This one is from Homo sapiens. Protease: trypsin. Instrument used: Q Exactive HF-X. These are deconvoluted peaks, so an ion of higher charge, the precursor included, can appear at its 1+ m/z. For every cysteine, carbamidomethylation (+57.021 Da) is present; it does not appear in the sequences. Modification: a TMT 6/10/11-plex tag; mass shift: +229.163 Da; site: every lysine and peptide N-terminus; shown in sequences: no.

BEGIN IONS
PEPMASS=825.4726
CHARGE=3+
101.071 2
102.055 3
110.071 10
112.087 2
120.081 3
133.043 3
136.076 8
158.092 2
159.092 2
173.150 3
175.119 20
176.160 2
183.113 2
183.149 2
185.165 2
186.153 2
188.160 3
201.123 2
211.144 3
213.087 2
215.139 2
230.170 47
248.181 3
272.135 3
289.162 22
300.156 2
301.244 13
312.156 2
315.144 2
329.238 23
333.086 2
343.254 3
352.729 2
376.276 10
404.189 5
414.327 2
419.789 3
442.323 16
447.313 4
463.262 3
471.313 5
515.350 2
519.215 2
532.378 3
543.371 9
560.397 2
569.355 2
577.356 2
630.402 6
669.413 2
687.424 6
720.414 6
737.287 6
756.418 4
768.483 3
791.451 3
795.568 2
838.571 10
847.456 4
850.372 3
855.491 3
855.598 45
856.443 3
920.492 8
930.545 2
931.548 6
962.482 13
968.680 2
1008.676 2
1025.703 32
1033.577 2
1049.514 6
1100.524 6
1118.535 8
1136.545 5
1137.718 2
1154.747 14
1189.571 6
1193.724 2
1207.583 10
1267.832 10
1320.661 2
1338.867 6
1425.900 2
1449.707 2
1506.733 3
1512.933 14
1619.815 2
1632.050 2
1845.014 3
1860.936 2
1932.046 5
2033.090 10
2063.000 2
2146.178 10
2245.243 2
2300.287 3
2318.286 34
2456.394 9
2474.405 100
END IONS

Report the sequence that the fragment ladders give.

The precursor ion (m/z 825.4726, charge 3+) has a neutral mass of 2473.396 Da.

y series read C-terminus first; origin at water plus a proton (19.018):
y1 175.119: +156.101 = R
y2 532.378: +357.259 = K(+229.16)
y? 855.598: +323.220 = a gap, left open
y? 968.680: +113.082 = L/I
y? 1025.703: +57.023 = G
y? 1154.747: +129.044 = E
y? 1267.832: +113.085 = L/I
y? 1338.867: +71.035 = A
y? 1425.900: +87.033 = S
y? 1512.933: +87.033 = S
y? 1845.014: +332.081 = a gap, left open
y? 1932.046: +87.032 = S
y? 2033.090: +101.044 = T
y? 2146.178: +113.088 = L/I
The whole peptide (MH+) lies 328.23 above the last y ion, matching V with the terminal +229.16

We read the b series from the N-terminus, starting from a proton (1.007):
b1 329.238: +328.231 = V with the terminal +229.16
b2 442.323: +113.085 = L/I
b3 543.371: +101.048 = T
b4 630.402: +87.031 = S
b5 687.424: +57.022 = G
b6 847.456: +160.032 = C(+57.02)
b7 962.482: +115.026 = D
b8 1049.514: +87.032 = S
b9 1136.545: +87.031 = S
b10 1207.583: +71.038 = A
b11 1320.661: +113.078 = L/I
b12 1449.707: +129.046 = E
b13 1506.733: +57.026 = G
b14 1619.815: +113.082 = L/I
b? 2300.287: +680.472 = a gap, left open
From the end of the b ladder to the whole peptide (MH+, less water): 156.11 = R

Result: VLTSGCDSSALEGL{323.220}KR, incomplete where a mass is shown. Any L could be I.

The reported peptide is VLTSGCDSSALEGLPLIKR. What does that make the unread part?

323.220: PLI, 323.221 by calculation
The peptide's calculated mass is 2473.398 Da.

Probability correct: 99%
Assigned peaks: 102.055: immonium E; 112.087: immonium R-NH3; 133.043: immonium C(cam); 158.092: y1-NH3; 175.119: y1; 183.149: internal LP-CO; 211.144: internal LP; 215.139: internal LT; 230.170: cleaved tag; 300.156: internal LEG; 301.244: a1; 329.238: b1; 333.086: internal GCD; 414.327: a2; 419.789: y5-NH3(2+); 442.323: b2; 515.350: y2-NH3; 532.378: y2; 543.371: b3; 630.402: b4; 669.413: b5-H2O; 687.424: b5; 838.571: y5-NH3; 847.456: b6; 855.598: y5; 962.482: b7; 968.680: y6; 1008.676: y7-NH3; 1025.703: y7; 1049.514: b8; 1118.535: b9-H2O; 1136.545: b9; 1137.718: y8-NH3; 1154.747: y8; 1189.571: b10-H2O; 1207.583: b10; 1267.832: y9; 1320.661: b11; 1338.867: y10; 1425.900: y11; 1449.707: b12; 1506.733: b13; 1512.933: y12; 1619.815: b14; 1845.014: y15; 1932.046: y16; 2033.090: y17; 2146.178: y18; 2300.287: b18; 2474.405: precursor